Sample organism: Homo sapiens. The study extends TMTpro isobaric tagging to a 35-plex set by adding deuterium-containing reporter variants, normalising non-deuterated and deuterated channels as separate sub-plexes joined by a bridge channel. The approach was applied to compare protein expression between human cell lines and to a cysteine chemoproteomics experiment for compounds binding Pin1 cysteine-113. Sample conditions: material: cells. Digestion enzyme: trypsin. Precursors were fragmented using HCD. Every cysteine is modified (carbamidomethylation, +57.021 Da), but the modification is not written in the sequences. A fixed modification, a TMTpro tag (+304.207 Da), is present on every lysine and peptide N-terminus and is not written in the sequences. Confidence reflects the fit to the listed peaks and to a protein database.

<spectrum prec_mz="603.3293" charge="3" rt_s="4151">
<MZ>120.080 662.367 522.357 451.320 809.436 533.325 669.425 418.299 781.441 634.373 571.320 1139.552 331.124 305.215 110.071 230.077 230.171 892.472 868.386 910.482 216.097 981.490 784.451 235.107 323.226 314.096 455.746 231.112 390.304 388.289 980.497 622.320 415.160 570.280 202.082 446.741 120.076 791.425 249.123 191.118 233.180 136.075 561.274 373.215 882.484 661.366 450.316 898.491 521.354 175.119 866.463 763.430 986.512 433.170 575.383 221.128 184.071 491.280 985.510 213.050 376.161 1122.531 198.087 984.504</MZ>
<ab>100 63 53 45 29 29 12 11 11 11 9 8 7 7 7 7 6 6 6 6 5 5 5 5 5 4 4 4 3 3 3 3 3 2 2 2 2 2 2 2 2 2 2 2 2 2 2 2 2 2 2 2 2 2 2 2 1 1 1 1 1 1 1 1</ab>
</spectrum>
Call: LDEFTNDFAK
How sure: 99%
Monoisotopic mass: 1806.9649 Da; Precursor error: +0.6 ppm; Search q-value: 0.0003; Source protein: E3 ubiquitin-protein ligase RBBP6 (RBBP6, Q7Z6E9); Position in protein: 658-667; Species: Homo sapiens; Precursor neutral mass: 1806.966 Da; Stretches of unproven order: none
Explained peaks:
| m/z | ion |
|---|---|
| 451.320 | y1+ |
| 522.357 | y2+ |
| 669.425 | y3+ |
| 784.451 | y4+ |
| 898.491 | y5+ |
| 418.299 | b1+ |
| 533.325 | b2+ |
| 662.367 | b3+ |
| 809.436 | b4+ |
| 910.482 | b5+ |
| 1139.552 | b7+ |
| 791.425 | b4-H2O+ |
| 892.472 | b5-H2O+ |
| 1122.531 | b7-NH3+ |
| 390.304 | a1+ |
| 634.373 | a3+ |
| 781.441 | a4+ |
| 882.484 | a5+ |
| 198.087 | internal-TN-H2O |
| 202.082 | internal-ND-CO |
| 216.097 | internal-TN |
| 221.128 | internal-FT-CO |
| 230.077 | internal-ND |
| 231.112 | internal-FT-H2O |
| 249.123 | internal-FT |
| 331.124 | internal-TND |
| 120.080 | Imm-F |
| 305.215 | tag ion |